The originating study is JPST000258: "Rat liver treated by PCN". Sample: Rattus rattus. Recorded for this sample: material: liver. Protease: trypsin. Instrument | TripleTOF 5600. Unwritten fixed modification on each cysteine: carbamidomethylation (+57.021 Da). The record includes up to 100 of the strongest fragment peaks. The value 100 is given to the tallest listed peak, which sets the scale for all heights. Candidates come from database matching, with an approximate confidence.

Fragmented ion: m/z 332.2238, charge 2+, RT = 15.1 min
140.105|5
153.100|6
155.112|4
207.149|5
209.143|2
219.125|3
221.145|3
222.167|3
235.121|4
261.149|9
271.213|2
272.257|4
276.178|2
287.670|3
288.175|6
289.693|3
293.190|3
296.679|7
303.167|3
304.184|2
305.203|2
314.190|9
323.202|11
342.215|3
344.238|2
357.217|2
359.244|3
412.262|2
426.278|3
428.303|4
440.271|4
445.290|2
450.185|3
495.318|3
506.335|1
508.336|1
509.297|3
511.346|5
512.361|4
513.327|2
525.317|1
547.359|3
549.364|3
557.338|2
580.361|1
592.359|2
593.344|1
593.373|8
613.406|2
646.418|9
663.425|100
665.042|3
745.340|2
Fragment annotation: no assignments
Call: unassigned
Measured neutral mass: 662.433 Da